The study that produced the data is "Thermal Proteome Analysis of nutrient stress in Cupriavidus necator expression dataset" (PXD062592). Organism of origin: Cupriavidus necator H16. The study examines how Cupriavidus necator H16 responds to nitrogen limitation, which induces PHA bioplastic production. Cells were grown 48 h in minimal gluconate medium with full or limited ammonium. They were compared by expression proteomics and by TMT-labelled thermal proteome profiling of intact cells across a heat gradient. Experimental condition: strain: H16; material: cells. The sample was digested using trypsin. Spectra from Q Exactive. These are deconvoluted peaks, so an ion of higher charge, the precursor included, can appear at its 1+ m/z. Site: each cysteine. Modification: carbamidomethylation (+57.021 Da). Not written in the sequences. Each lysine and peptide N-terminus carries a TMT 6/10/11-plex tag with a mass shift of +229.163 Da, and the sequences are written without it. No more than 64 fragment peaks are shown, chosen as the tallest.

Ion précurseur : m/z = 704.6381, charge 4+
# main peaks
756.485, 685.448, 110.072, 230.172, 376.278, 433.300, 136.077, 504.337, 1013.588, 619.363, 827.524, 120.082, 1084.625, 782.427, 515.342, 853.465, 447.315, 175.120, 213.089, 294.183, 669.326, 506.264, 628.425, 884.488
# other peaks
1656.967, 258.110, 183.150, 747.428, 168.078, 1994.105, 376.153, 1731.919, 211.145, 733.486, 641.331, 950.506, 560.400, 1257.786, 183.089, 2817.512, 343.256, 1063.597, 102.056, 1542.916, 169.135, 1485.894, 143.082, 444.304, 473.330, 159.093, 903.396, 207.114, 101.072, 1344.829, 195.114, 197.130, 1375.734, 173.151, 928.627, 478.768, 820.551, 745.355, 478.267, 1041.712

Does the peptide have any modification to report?
Negative.

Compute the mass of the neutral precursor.
Taking the proton mass 1.00728 off the m/z and then multiplying by 4 gives 2814.523 Da.

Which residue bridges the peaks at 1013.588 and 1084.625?
Spacing 71.037 -> alanine (A), residue mass 71.037.

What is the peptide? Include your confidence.
LTALGAAADAPPVPDYPIAYDAGK - 0.99

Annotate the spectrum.
136.08 immonium Y; 143.08 int AA; 169.14 int PV-CO; 183.15 int PI-CO; 195.11 int PP; 197.13 int PV; 211.15 int PI; 213.09 int PD; 230.17 whole tag; 258.11 int AAD; 294.18 int PPV; 343.26 b1; 376.15 int PDY; 376.28 y1; 433.30 y2; 444.30 b2; 504.34 y3; 506.26 int PPVPD; 515.34 b3; 619.36 y4; 628.43 b4; 669.33 int PPVPDY; 685.45 b5; 756.49 b6; 782.43 y5; 827.52 b7; 853.47 y6; 1013.59 b9; 1063.60 y8; 1084.63 b10; 1731.92 y14

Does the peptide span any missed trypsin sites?
None were missed.

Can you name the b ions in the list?
b1, b2, b3, b4, b5, b6, b7, b9 and b10.

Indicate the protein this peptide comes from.
Nitronate monooxygenase (H16_B1763, Q0K0C9), residues 292 to 315.

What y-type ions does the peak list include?
y1, y2, y3, y4, y5, y6, y8 and y14.